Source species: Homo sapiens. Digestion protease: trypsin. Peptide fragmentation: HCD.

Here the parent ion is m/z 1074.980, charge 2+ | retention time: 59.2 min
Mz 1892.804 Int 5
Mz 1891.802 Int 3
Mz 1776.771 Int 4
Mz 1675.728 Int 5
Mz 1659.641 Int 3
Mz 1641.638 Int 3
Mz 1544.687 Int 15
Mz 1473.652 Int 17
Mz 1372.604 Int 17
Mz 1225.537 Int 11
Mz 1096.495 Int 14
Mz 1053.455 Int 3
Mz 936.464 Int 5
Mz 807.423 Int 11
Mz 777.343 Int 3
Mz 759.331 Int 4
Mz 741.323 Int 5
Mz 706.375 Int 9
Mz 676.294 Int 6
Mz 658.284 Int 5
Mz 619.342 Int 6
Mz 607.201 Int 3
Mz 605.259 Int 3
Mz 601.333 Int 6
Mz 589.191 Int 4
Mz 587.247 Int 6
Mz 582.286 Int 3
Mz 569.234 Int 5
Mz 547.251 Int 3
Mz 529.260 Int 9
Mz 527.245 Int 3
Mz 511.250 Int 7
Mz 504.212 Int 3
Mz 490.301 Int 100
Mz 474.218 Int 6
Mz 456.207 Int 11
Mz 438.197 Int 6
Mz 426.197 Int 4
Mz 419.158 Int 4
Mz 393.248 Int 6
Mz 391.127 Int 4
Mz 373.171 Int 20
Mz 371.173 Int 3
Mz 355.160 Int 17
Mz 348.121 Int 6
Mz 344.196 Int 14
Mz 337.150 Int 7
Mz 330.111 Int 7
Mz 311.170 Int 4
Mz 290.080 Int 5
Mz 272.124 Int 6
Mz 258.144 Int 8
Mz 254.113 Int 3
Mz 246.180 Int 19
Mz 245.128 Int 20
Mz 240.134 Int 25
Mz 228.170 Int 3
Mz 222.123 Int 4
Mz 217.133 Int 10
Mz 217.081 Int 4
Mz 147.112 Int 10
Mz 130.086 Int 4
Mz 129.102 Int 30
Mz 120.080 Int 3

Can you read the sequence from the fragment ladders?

Precursor (2+) at m/z 1074.980: neutral mass 2147.945 Da.

The y ladder begins at 19.018 (water plus a proton) and is read from the C-terminus:
y1 147.112: +128.094 = K
y2 246.180: +99.068 = V
y3 393.248: +147.068 = F
y4 490.301: +97.053 = P
y5 619.342: +129.041 = E
y6 706.375: +87.033 = S
y7 807.423: +101.048 = T
y8 936.464: +129.041 = E
y9 1096.495: +160.031 = C(+57.02)
y10 1225.537: +129.042 = E
y11 1372.604: +147.067 = F
y12 1473.652: +101.048 = T
y13 1544.687: +71.035 = A
y14 1675.728: +131.041 = M
y15 1776.771: +101.043 = T
y16 1891.802: +115.031 = D
What is left from the last y ion to MH+: 257.15 = perhaps E + K, or R + T (order unknown)

b ladder, read from the N-terminal end, beginning with a proton (1.007):
b2 258.144: +257.137 = perhaps E + K, or R + T (order unknown)
b3 373.171: +115.027 = D
b4 474.218: +101.047 = T
b5 605.259: +131.041 = M
b6 676.294: +71.035 = A
b7 777.343: +101.049 = T
b9 1053.455: +276.112 = perhaps E + F (order unknown)
b? 1659.641: +606.186 = a gap, left open

Result: [257.137 Da]DTMATFEC(+57.02)ETSEPFVK, incomplete where a mass is shown.

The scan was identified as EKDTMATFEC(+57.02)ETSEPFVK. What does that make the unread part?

- EK: calculated 257.138, observed 257.137
The peptide's calculated mass is 2147.939 Da.

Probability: 99%
Peak assignments: 120.080 F immonium | 129.102 y1-H2O | 130.086 y1-NH3 | 147.112 y1 | 217.081 internal DT | 217.133 internal PF-CO | 228.170 y2-H2O | 240.134 b2-H2O | 245.128 internal PF | 246.180 y2 | 258.144 b2 | 290.080 internal EC(+57.02) | 330.111 internal DTM-H2O | 344.196 internal PFV | 348.121 internal DTM | 355.160 b3-H2O | 373.171 b3 | 391.127 internal C(+57.02)ET | 393.248 y3 | 419.158 internal DTMA | 456.207 b4-H2O | 474.218 b4 | 490.301 y4 | 587.247 b5-H2O | 601.333 y5-H2O | 605.259 b5 | 619.342 y5 | 658.284 b6-H2O | 676.294 b6 | 706.375 y6 | 759.331 b7-H2O | 777.343 b7 | 807.423 y7 | 936.464 y8 | 1053.455 b9 | 1096.495 y9 | 1225.537 y10 | 1372.604 y11 | 1473.652 y12 | 1544.687 y13 | 1641.638 b14-H2O | 1659.641 b14 | 1675.728 y14 | 1776.771 y15 | 1891.802 y16 | 1892.804 y16 isotope